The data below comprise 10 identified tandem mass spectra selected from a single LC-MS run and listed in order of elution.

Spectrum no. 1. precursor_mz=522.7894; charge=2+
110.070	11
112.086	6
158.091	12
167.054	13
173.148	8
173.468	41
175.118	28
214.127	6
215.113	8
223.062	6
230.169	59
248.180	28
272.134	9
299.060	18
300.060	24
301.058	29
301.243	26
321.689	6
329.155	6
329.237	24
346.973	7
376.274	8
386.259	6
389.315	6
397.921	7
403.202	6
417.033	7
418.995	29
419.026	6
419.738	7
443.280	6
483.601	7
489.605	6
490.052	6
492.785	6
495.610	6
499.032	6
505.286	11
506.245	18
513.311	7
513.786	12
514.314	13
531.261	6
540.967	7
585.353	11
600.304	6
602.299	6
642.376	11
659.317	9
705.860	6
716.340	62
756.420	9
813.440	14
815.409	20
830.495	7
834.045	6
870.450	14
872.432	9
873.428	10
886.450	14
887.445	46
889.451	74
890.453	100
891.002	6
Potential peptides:
#1 (+229.16)-VGGAAGGGGGR, near certain
Mods: a TMT 6/10/11-plex tag on the N-terminus; Share of listed intensity explained: 36%; Bonds covered: 9 of 10; From protein: Putative carbohydrate transmembrane transporter protein (CTHT_0060250, G0SEZ6); Organism: Chaetomium thermophilum; Stretches of unproven order: none
Annotated peaks:
110.070	11	?
112.086	6	immonium R-17
158.091	12	y1-17
167.054	13	?
173.148	8	?
173.468	41	?
175.118	28	y1
214.127	6	y2-18
215.113	8	y2-17
223.062	6	?
230.169	59	whole tag
248.180	28	?
272.134	9	y3-17
299.060	18	?
300.060	24	?
301.058	29	?
301.243	26	a1
321.689	6	?
329.155	6	y4-17
329.237	24	b1
346.973	7	?
376.274	8	?
386.259	6	b2
389.315	6	?
397.921	7	?
403.202	6	y5
417.033	7	?
418.995	29	?
419.026	6	?
419.738	7	?
443.280	6	b3
483.601	7	?
489.605	6	?
490.052	6	?
492.785	6	?
495.610	6	?
499.032	6	?
505.286	11	?
506.245	18	?
513.311	7	?
513.786	12	prec-18^2
514.314	13	b4
531.261	6	y7
540.967	7	?
585.353	11	b5
600.304	6	?
602.299	6	y8
642.376	11	b6
659.317	9	y9
705.860	6	?
716.340	62	y10
756.420	9	b8
813.440	14	b9
815.409	20	?
830.495	7	?
834.045	6	?
870.450	14	b10
872.432	9	?
873.428	10	?
886.450	14	?
887.445	46	?
889.451	74	?
890.453	100	?
891.002	6	?

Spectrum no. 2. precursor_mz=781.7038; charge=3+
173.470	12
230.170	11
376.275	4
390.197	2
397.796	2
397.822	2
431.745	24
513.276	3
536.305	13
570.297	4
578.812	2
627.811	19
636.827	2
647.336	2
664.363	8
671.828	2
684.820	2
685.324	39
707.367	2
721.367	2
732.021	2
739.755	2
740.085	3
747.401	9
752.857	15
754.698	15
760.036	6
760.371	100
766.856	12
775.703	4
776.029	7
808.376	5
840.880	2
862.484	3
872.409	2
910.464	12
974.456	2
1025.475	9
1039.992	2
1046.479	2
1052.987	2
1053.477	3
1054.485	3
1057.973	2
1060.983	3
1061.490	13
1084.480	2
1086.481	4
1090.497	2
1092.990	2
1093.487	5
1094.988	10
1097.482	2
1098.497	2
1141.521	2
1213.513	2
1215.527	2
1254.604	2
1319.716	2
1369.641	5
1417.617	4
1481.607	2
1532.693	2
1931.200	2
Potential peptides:
#1 (+229.16)-C(+57.02)K(+229.16)DYNDDYM(+15.99)QC(+57.02)K(+229.16), near certain
Mods: a TMT 6/10/11-plex tag on the N-terminus, carbamidomethylation on C1, a TMT 6/10/11-plex tag on K2, oxidation on M9, carbamidomethylation on C11 and a TMT 6/10/11-plex tag on K12; Share of listed intensity explained: 66%; Bonds covered: 10 of 11; From protein: NADH-ubiquinone oxidoreductase (CTHT_0010950, G0S0R3); Organism: Chaetomium thermophilum; Stretches of unproven order: K2-D3
Annotated peaks:
173.470	12	?
230.170	11	whole tag
376.275	4	y1
390.197	2	b1
397.796	2	?
397.822	2	?
431.745	24	b3^2
513.276	3	b4^2
536.305	13	y2
570.297	4	b5^2
578.812	2	?
627.811	19	b6^2
636.827	2	?
647.336	2	y3-17
664.363	8	y3
671.828	2	?
684.820	2	?
685.324	39	b7^2
707.367	2	?
721.367	2	?
732.021	2	?
739.755	2	?
740.085	3	?
747.401	9	y4-64
752.857	15	?
754.698	15	?
760.036	6	?
760.371	100	prec-64^3
766.856	12	b8^2
775.703	4	prec-18^3
776.029	7	prec-17^3
808.376	5	?
840.880	2	?
862.484	3	b3
872.409	2	?
910.464	12	y5-64
974.456	2	y5
1025.475	9	?
1039.992	2	?
1046.479	2	?
1052.987	2	?
1053.477	3	?
1054.485	3	?
1057.973	2	?
1060.983	3	?
1061.490	13	?
1084.480	2	?
1086.481	4	?
1090.497	2	?
1092.990	2	?
1093.487	5	?
1094.988	10	?
1097.482	2	?
1098.497	2	?
1141.521	2	?
1213.513	2	?
1215.527	2	?
1254.604	2	b6
1319.716	2	?
1369.641	5	b7
1417.617	4	y9-64
1481.607	2	y9
1532.693	2	b8
1931.200	2	?

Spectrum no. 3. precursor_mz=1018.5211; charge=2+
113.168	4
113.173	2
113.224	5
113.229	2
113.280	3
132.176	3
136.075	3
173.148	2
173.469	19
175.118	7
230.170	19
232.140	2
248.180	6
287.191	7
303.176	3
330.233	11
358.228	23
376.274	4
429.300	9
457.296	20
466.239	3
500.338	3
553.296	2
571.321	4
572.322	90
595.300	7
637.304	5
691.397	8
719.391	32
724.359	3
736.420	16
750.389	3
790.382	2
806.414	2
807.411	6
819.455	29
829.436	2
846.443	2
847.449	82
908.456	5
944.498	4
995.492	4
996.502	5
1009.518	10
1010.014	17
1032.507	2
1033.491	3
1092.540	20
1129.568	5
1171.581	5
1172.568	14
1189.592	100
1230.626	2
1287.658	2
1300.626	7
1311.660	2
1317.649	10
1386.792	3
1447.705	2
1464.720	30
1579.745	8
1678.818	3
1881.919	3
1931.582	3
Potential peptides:
#1 (+229.16)-GAVDFQPPSTGLGNYAGR, near certain
Mods: a TMT 6/10/11-plex tag on the N-terminus; Share of listed intensity explained: 85%; Bonds covered: 16 of 17; From protein: Transketolase (CTHT_0066780, G0SGL7); Organism: Chaetomium thermophilum; Stretches of unproven order: G13-N14
Annotated peaks:
113.168	4	?
113.173	2	?
113.224	5	?
113.229	2	?
113.280	3	?
132.176	3	?
136.075	3	immonium Y
173.148	2	?
173.469	19	?
175.118	7	y1
230.170	19	whole tag
232.140	2	y2
248.180	6	?
287.191	7	b1
303.176	3	y3
330.233	11	a2
358.228	23	b2
376.274	4	?
429.300	9	a3
457.296	20	b3
466.239	3	y4
500.338	3	?
553.296	2	int(PPSTGL)
571.321	4	?
572.322	90	b4
595.300	7	y12^2
637.304	5	y6
691.397	8	a5
719.391	32	b5
724.359	3	?
736.420	16	?
750.389	3	y7
790.382	2	y15^2
806.414	2	?
807.411	6	y8
819.455	29	a6
829.436	2	b6-18
846.443	2	?
847.449	82	b6
908.456	5	y9
944.498	4	b7
995.492	4	y10
996.502	5	?
1009.518	10	prec-18^2
1010.014	17	prec-17^2
1032.507	2	?
1033.491	3	?
1092.540	20	y11
1129.568	5	?
1171.581	5	y12-18
1172.568	14	y12-17
1189.592	100	y12
1230.626	2	?
1287.658	2	?
1300.626	7	y13-17
1311.660	2	?
1317.649	10	y13
1386.792	3	?
1447.705	2	y14-17
1464.720	30	y14
1579.745	8	y15
1678.818	3	y16
1881.919	3	?
1931.582	3	?

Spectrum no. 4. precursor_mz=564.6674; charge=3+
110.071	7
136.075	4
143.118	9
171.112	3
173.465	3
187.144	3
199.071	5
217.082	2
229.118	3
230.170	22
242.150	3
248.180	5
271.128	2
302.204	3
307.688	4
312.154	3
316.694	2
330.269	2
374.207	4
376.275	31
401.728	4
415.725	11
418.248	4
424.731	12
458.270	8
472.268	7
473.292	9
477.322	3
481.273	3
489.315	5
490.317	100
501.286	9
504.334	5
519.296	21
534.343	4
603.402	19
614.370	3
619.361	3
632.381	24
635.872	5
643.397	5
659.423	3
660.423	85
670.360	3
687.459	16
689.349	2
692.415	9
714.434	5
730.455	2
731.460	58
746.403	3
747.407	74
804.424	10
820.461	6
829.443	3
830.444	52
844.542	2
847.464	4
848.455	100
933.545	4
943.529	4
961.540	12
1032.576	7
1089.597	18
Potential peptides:
#1 (+229.16)-STTLDTIAGINK(+229.16), near certain
Mods: a TMT 6/10/11-plex tag on the N-terminus and a TMT 6/10/11-plex tag on K12; Share of listed intensity explained: 80%; Bonds covered: 10 of 11; From protein: ABC transporter domain-containing protein (CTHT_0043490, G0S8U8); Organism: Chaetomium thermophilum; Stretches of unproven order: S1-T2
Annotated peaks:
110.071	7	?
136.075	4	?
143.118	9	int(GI-28)
171.112	3	int(GI)
173.465	3	?
187.144	3	?
199.071	5	int(DT-18)
217.082	2	int(DT)
229.118	3	int(LD)
230.170	22	whole tag
242.150	3	int(IAG)
248.180	5	?
271.128	2	?
302.204	3	y3^2
307.688	4	?
312.154	3	?
316.694	2	?
330.269	2	?
374.207	4	?
376.275	31	y1
401.728	4	?
415.725	11	?
418.248	4	b2
424.731	12	?
458.270	8	?
472.268	7	?
473.292	9	?
477.322	3	?
481.273	3	?
489.315	5	?
490.317	100	y2
501.286	9	b3-18
504.334	5	?
519.296	21	b3
534.343	4	?
603.402	19	y3
614.370	3	b4-18
619.361	3	?
632.381	24	b4
635.872	5	?
643.397	5	y4-17
659.423	3	?
660.423	85	y4
670.360	3	?
687.459	16	?
689.349	2	?
692.415	9	?
714.434	5	y5-17
730.455	2	?
731.460	58	y5
746.403	3	?
747.407	74	b5
804.424	10	?
820.461	6	a6
829.443	3	?
830.444	52	b6-18
844.542	2	y6
847.464	4	?
848.455	100	b6
933.545	4	a7
943.529	4	b7-18
961.540	12	b7
1032.576	7	b8
1089.597	18	b9

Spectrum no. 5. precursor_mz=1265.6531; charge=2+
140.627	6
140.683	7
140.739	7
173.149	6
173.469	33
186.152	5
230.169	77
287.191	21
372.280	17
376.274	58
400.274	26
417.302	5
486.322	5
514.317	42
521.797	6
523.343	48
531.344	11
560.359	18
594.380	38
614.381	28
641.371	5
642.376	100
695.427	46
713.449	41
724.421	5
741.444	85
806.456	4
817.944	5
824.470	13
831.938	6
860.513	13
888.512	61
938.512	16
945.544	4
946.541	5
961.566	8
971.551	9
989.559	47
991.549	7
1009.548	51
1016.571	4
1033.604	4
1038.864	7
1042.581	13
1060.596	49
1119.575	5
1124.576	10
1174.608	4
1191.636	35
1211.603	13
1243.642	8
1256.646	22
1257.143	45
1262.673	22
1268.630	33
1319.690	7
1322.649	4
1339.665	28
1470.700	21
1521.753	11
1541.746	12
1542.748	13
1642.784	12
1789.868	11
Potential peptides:
#1 (+229.16)-GLNQVFTAMAGSDANETAFK(+229.16), near certain
Mods: a TMT 6/10/11-plex tag on the N-terminus and a TMT 6/10/11-plex tag on K20; Share of listed intensity explained: 88%; Bonds covered: 19 of 19; From protein: 4-aminobutyrate aminotransferase (CTHT_0025770, G0S677); Organism: Chaetomium thermophilum; Stretches of unproven order: none
Annotated peaks:
140.627	6	?
140.683	7	?
140.739	7	?
173.149	6	?
173.469	33	?
186.152	5	?
230.169	77	whole tag
287.191	21	b1
372.280	17	a2
376.274	58	y1
400.274	26	b2
417.302	5	?
486.322	5	a3
514.317	42	b3
521.797	6	?
523.343	48	y2
531.344	11	?
560.359	18	?
594.380	38	y3
614.381	28	a4
641.371	5	?
642.376	100	b4
695.427	46	y4
713.449	41	a5
724.421	5	b5-17
741.444	85	b5
806.456	4	y5-18
817.944	5	?
824.470	13	y5
831.938	6	?
860.513	13	a6
888.512	61	b6
938.512	16	y6
945.544	4	?
946.541	5	?
961.566	8	a7
971.551	9	b7-18
989.559	47	b7
991.549	7	?
1009.548	51	y7
1016.571	4	?
1033.604	4	?
1038.864	7	?
1042.581	13	b8-18
1060.596	49	b8
1119.575	5	?
1124.576	10	y8
1174.608	4	b9-17
1191.636	35	b9
1211.603	13	y9
1243.642	8	?
1256.646	22	prec-18^2
1257.143	45	prec-17^2
1262.673	22	b10
1268.630	33	y10
1319.690	7	b11
1322.649	4	y11-17
1339.665	28	y11
1470.700	21	y12
1521.753	11	b13
1541.746	12	y13
1542.748	13	y13 iso1
1642.784	12	y14
1789.868	11	y15

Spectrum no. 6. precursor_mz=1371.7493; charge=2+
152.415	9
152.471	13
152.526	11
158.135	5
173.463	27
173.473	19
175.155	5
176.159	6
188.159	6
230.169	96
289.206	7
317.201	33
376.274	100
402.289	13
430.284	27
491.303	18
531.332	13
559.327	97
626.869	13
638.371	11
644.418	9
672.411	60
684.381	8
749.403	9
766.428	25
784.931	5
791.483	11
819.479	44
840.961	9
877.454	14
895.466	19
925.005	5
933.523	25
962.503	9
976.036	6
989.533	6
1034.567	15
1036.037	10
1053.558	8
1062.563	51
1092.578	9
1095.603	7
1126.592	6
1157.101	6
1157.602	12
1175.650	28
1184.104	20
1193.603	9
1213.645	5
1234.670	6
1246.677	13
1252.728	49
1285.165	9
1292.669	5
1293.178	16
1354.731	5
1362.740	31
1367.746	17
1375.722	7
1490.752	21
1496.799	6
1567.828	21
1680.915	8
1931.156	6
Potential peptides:
#1 (+229.16)-SLELFNEIAEDK(+229.16)EQFDK(+229.16), very likely
Mods: a TMT 6/10/11-plex tag on the N-terminus, a TMT 6/10/11-plex tag on K12 and a TMT 6/10/11-plex tag on K17; Share of listed intensity explained: 82%; Bonds covered: 16 of 16; From protein: Heat shock protein hsp90-like protein (CTHT_0068330, G0SH15); Organism: Chaetomium thermophilum; Stretches of unproven order: none
Annotated peaks:
152.415	9	?
152.471	13	?
152.526	11	?
158.135	5	?
173.463	27	?
173.473	19	?
175.155	5	?
176.159	6	?
188.159	6	?
230.169	96	whole tag
289.206	7	a1
317.201	33	b1
376.274	100	y1
402.289	13	a2
430.284	27	b2
491.303	18	y2
531.332	13	a3
559.327	97	b3
626.869	13	?
638.371	11	y3
644.418	9	a4
672.411	60	b4
684.381	8	?
749.403	9	y4-17
766.428	25	y4
784.931	5	?
791.483	11	a5
819.479	44	b5
840.961	9	y10^2
877.454	14	y5-18
895.466	19	y5
925.005	5	?
933.523	25	b6
962.503	9	y12^2
976.036	6	?
989.533	6	?
1034.567	15	a7
1036.037	10	y13^2
1053.558	8	?
1062.563	51	b7
1092.578	9	y14^2
1095.603	7	?
1126.592	6	b15^2
1157.101	6	y15^2
1157.602	12	y15^2 iso1
1175.650	28	b8
1184.104	20	b16^2
1193.603	9	?
1213.645	5	y16^2
1234.670	6	?
1246.677	13	b9
1252.728	49	y6
1285.165	9	?
1292.669	5	?
1293.178	16	?
1354.731	5	?
1362.740	31	prec-18^2
1367.746	17	y7
1375.722	7	b10
1490.752	21	b11
1496.799	6	y8
1567.828	21	y9
1680.915	8	y10
1931.156	6	?

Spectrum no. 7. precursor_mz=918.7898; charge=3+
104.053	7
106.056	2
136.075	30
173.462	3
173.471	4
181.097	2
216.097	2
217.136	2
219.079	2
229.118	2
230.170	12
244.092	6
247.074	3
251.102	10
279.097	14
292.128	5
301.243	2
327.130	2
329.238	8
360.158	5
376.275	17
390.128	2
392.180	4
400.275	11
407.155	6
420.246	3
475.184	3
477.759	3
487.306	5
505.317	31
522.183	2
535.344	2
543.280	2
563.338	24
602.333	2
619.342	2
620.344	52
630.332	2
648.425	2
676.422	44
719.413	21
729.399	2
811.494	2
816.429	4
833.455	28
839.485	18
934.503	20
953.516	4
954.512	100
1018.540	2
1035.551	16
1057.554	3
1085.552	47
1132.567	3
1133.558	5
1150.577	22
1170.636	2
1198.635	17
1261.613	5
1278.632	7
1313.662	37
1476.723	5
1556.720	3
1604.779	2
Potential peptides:
#1 (+229.16)-VAYLYDMIDYQDTTNVDEK(+229.16), near certain
Mods: a TMT 6/10/11-plex tag on the N-terminus and a TMT 6/10/11-plex tag on K19; Share of listed intensity explained: 95%; Bonds covered: 18 of 18; From protein: Putative mitochondrial peroxiredoxin prx1 protein (CTHT_0047710, G0SAT5); Organism: Chaetomium thermophilum; Stretches of unproven order: none
Annotated peaks:
104.053	7	immonium M
106.056	2	?
136.075	30	immonium Y
173.462	3	?
173.471	4	?
181.097	2	?
216.097	2	int(TN)
217.136	2	?
219.079	2	int(DM-28)
229.118	2	int(ID)
230.170	12	whole tag
244.092	6	int(QD)
247.074	3	int(DM)
251.102	10	int(YD-28)
279.097	14	int(YD)
292.128	5	int(YQ)
301.243	2	a1
327.130	2	?
329.238	8	b1
360.158	5	int(DMI)
376.275	17	y1
390.128	2	?
392.180	4	int(LYD)
400.275	11	b2
407.155	6	int(DYQ)
420.246	3	?
475.184	3	int(DMID)
477.759	3	?
487.306	5	y2-18
505.317	31	y2
522.183	2	int(DYQD)
535.344	2	a3
543.280	2	?
563.338	24	b3
602.333	2	y3-18
619.342	2	?
620.344	52	y3
630.332	2	?
648.425	2	a4
676.422	44	b4
719.413	21	y4
729.399	2	?
811.494	2	a5
816.429	4	y5-17
833.455	28	y5
839.485	18	b5
934.503	20	y6
953.516	4	?
954.512	100	b6
1018.540	2	?
1035.551	16	y7
1057.554	3	a7
1085.552	47	b7
1132.567	3	y8-18
1133.558	5	y8-17
1150.577	22	y8
1170.636	2	a8
1198.635	17	b8
1261.613	5	y9-17
1278.632	7	y9
1313.662	37	b9
1476.723	5	b10
1556.720	3	y11
1604.779	2	b11

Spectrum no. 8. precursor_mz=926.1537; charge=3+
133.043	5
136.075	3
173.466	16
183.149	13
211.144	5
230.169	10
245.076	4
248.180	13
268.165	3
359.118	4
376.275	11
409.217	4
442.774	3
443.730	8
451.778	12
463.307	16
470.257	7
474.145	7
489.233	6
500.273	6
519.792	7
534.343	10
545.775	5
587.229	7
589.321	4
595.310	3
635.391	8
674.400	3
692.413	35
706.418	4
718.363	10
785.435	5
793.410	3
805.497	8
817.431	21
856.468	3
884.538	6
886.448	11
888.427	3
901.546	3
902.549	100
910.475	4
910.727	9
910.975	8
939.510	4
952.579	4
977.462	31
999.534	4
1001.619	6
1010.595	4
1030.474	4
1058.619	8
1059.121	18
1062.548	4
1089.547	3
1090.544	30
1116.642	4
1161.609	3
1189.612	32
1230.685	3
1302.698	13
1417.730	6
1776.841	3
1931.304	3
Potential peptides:
#1 (+229.16)-LMDEVC(+57.02)IVLDENDVPIGTASK(+229.16), near certain
Mods: a TMT 6/10/11-plex tag on the N-terminus, carbamidomethylation on C6 and a TMT 6/10/11-plex tag on K21; Share of listed intensity explained: 69%; Bonds covered: 18 of 20; From protein: isopentenyl-diphosphate Delta-isomerase (CTHT_0033420, G0S5S2); Organism: Chaetomium thermophilum; Stretches of unproven order: L1-D3
Annotated peaks:
133.043	5	immonium C(cam)
136.075	3	?
173.466	16	?
183.149	13	int(PI-28)
211.144	5	int(PI)
230.169	10	whole tag
245.076	4	int(DE)
248.180	13	?
268.165	3	int(PIG)
359.118	4	int(DEN)
376.275	11	y1
409.217	4	?
442.774	3	y7-18^2
443.730	8	?
451.778	12	y7^2
463.307	16	y2
470.257	7	?
474.145	7	int(DEND)
489.233	6	?
500.273	6	?
519.792	7	?
534.343	10	y3
545.775	5	?
587.229	7	?
589.321	4	b3
595.310	3	?
635.391	8	y4
674.400	3	y5-18
692.413	35	y5
706.418	4	?
718.363	10	b4
785.435	5	?
793.410	3	?
805.497	8	y6
817.431	21	b5
856.468	3	?
884.538	6	y7-18
886.448	11	?
888.427	3	?
901.546	3	?
902.549	100	y7
910.475	4	?
910.727	9	?
910.975	8	?
939.510	4	?
952.579	4	?
977.462	31	b6
999.534	4	?
1001.619	6	y8
1010.595	4	?
1030.474	4	?
1058.619	8	?
1059.121	18	?
1062.548	4	a7
1089.547	3	?
1090.544	30	b7
1116.642	4	y9
1161.609	3	?
1189.612	32	b8
1230.685	3	y10
1302.698	13	b9
1417.730	6	b10
1776.841	3	?
1931.304	3	?

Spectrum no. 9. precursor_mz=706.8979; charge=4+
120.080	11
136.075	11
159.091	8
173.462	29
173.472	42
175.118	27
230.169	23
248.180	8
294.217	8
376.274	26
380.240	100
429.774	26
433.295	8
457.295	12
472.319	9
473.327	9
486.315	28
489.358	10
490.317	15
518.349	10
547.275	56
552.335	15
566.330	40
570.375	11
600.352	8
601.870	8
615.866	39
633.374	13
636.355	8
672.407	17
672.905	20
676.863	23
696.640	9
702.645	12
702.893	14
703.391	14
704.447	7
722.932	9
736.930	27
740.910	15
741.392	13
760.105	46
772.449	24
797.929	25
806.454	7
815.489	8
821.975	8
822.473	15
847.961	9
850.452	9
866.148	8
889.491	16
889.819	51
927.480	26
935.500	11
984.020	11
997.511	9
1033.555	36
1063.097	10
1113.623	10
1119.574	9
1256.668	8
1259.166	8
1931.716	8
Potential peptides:
#1 (+229.16)-K(+229.16)GDVIC(+57.02)VLEAVYK(+229.16)DWWR, near certain
Mods: a TMT 6/10/11-plex tag on the N-terminus, a TMT 6/10/11-plex tag on K1, carbamidomethylation on C6 and a TMT 6/10/11-plex tag on K13; Share of listed intensity explained: 58%; Bonds covered: 12 of 16; From protein: Class E vacuolar protein-sorting machinery protein HSE1 (CTHT_0042300, G0SAH4); Organism: Chaetomium thermophilum; Stretches of unproven order: G2-D3, Y12-D14
Annotated peaks:
120.080	11	?
136.075	11	immonium Y
159.091	8	immonium W
173.462	29	?
173.472	42	?
175.118	27	y1
230.169	23	whole tag
248.180	8	?
294.217	8	b1^2
376.274	26	?
380.240	100	b3^2
429.774	26	b4^2
433.295	8	?
457.295	12	?
472.319	9	?
473.327	9	?
486.315	28	b5^2
489.358	10	?
490.317	15	?
518.349	10	?
547.275	56	y3
552.335	15	?
566.330	40	b6^2
570.375	11	?
600.352	8	?
601.870	8	?
615.866	39	b7^2
633.374	13	?
636.355	8	int(YK(+229.16)D)
672.407	17	b8^2
672.905	20	b8^2 iso1
676.863	23	y8^2
696.640	9	?
702.645	12	prec-17^4
702.893	14	prec-17^4 iso1
703.391	14	?
704.447	7	?
722.932	9	?
736.930	27	b9^2
740.910	15	?
741.392	13	y9^2
760.105	46	b14^3
772.449	24	b10^2
797.929	25	y10^2
806.454	7	?
815.489	8	?
821.975	8	b11^2
822.473	15	?
847.961	9	?
850.452	9	?
866.148	8	?
889.491	16	?
889.819	51	?
927.480	26	y12^2
935.500	11	?
984.020	11	y13^2
997.511	9	?
1033.555	36	y14^2
1063.097	10	?
1113.623	10	?
1119.574	9	y16^2
1256.668	8	?
1259.166	8	?
1931.716	8	?

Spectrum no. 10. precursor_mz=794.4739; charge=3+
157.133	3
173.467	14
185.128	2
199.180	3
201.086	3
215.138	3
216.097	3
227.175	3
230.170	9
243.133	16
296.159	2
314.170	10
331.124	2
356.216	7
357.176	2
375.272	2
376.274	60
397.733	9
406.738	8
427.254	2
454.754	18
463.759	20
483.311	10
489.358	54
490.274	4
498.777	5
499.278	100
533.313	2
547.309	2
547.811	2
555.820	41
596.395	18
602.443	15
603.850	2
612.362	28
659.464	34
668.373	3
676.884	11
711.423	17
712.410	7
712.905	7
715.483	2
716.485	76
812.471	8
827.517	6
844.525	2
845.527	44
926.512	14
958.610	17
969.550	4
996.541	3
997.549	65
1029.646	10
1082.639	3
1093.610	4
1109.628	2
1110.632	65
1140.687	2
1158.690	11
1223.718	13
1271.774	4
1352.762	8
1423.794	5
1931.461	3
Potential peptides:
#1 (+229.16)-GPVIDTNALIEALEGGLIK(+229.16), near certain
Mods: a TMT 6/10/11-plex tag on the N-terminus and a TMT 6/10/11-plex tag on K19; Share of listed intensity explained: 68%; Bonds covered: 16 of 18; From protein: Oxidoreductase-like protein (CTHT_0032080, G0S4Y2); Organism: Chaetomium thermophilum; Stretches of unproven order: G1-V3
Annotated peaks:
157.133	3	int(AL-28)
173.467	14	?
185.128	2	int(AL)
199.180	3	int(LI-28)
201.086	3	int(EA)
215.138	3	int(IE-28)
216.097	3	int(TN)
227.175	3	int(LI)
230.170	9	whole tag
243.133	16	int(IE)
296.159	2	int(IEA-18)
314.170	10	int(IEA)
331.124	2	int(DTN)
356.216	7	int(LIE)
357.176	2	int(LEGG)
375.272	2	?
376.274	60	y1
397.733	9	?
406.738	8	?
427.254	2	int(ALIE)
454.754	18	?
463.759	20	?
483.311	10	b3
489.358	54	y2
490.274	4	?
498.777	5	?
499.278	100	?
533.313	2	?
547.309	2	?
547.811	2	?
555.820	41	?
596.395	18	b4
602.443	15	y3
603.850	2	?
612.362	28	?
659.464	34	y4
668.373	3	?
676.884	11	?
711.423	17	b5
712.410	7	?
712.905	7	?
715.483	2	?
716.485	76	y5
812.471	8	b6
827.517	6	y6-18
844.525	2	?
845.527	44	y6
926.512	14	b7
958.610	17	y7
969.550	4	a8
996.541	3	?
997.549	65	b8
1029.646	10	y8
1082.639	3	a9
1093.610	4	b9-17
1109.628	2	?
1110.632	65	b9
1140.687	2	y9-18
1158.690	11	y9
1223.718	13	b10
1271.774	4	y10
1352.762	8	b11
1423.794	5	b12
1931.461	3	?

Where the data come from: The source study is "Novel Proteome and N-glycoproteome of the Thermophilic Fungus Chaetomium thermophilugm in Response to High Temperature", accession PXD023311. In terms of species, the sample is from Thermochaetoides thermophila. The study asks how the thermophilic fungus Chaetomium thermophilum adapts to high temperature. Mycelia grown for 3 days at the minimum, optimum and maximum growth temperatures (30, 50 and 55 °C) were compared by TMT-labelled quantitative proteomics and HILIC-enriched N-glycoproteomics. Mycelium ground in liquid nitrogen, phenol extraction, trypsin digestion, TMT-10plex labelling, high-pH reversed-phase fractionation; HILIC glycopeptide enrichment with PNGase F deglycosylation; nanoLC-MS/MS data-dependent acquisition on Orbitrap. The sample: strain: CGMCC 3.17990; material: mycelium; medium: CCM medium; time: 3 days growth; temperature: 30, 50 and 55 °C mixed in one TMT set; fraction: 11. The digest was prepared with trypsin. The spectra come from Q Exactive Plus, and fragmentation was by HCD.